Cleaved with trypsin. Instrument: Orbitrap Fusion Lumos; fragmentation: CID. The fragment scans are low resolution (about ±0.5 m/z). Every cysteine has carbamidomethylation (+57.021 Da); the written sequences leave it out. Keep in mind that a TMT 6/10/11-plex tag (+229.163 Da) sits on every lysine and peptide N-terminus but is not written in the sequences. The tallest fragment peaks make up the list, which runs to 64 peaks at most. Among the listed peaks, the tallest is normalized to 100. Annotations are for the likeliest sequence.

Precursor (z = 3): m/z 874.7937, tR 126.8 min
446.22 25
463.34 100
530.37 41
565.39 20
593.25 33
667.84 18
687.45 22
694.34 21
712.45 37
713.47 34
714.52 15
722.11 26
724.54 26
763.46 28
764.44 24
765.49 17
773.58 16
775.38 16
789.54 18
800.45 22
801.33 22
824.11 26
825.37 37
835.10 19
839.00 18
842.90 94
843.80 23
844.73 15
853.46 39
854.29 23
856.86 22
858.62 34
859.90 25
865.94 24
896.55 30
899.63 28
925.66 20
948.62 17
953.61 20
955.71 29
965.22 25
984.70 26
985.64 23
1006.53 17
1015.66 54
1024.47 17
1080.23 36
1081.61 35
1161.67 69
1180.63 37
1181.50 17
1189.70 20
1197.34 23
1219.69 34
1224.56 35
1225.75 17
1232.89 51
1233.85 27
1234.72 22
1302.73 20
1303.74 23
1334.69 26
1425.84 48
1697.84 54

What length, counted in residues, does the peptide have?
24 residues in total.

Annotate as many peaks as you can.
  446.22 b2-H2O
  565.39 a3
  593.25 b3
  694.34 b4
  722.11 y14++
  825.37 b5
  896.55 b6
  899.63 y19++
  953.61 b7
  955.71 b17++
  965.22 y20++
  1006.53 b8-H2O or y21-H2O++
  1015.66 y21++
  1024.47 b8
  1080.23 y22++
  1081.61 b9
  1161.67 y23++
  1180.63 b10
  1181.50 b10 M+1
  1224.56 b23++

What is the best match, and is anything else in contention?
AYETMAGAGVPFSANGRPLASGIR (secure)

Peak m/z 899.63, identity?
m/z 899.63 is identified as y19++, representing the last 19 residues (AGAGVPFSANGRPLASGIR), charge 2+.

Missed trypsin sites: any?
Zero missed sites.

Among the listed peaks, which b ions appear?
b3, b4, b5, b6, b7, b8, b9, b10, b17 and b23.

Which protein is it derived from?
Metastasis-associated protein MTA2 (MTA2, O94776), residues 561 to 584.